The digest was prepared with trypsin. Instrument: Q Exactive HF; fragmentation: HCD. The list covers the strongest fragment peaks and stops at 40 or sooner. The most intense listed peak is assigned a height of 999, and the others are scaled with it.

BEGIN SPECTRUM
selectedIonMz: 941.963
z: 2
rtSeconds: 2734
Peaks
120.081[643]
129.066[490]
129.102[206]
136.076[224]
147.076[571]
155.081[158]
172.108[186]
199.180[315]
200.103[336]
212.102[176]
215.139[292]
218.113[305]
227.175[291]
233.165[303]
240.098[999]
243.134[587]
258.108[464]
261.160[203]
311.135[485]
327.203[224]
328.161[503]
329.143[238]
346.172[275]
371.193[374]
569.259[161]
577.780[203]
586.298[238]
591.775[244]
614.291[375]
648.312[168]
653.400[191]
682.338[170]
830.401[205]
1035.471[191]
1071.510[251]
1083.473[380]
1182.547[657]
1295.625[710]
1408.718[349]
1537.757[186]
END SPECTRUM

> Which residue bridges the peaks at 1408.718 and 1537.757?
Delta = 129.039; match: glutamate (E) (residue mass 129.043).

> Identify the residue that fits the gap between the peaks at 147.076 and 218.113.
The gap is 71.037, which matches alanine (A), residue mass 71.037.

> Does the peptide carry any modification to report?
No, nothing to report.

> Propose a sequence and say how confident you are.
FLSEHPGGEEVLLEQAGA
Estimated confidence: near certain, 99%

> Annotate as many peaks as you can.
147.08 y2; 218.11 y3; 346.17 y4; 261.16 b2; 614.29 b5; 1083.47 b10; 1182.55 b11; 591.78 b11++; 1295.63 b12; 648.31 b12++; 1408.72 b13; 1537.76 b14; 129.07 y2-H2O; 200.10 y3-H2O; 328.16 y4-H2O; 329.14 y4-NH3; 233.17 a2; 586.30 a5; 155.08 int PG; 199.18 int LL-CO; 212.10 int PGG; 215.14 int LE-CO; 227.18 int LL; 240.10 int EQ-H2O; 243.13 int LE; 258.11 int EQ; 371.19 int LEQ; 569.26 int PGGEEV; 120.08 imm F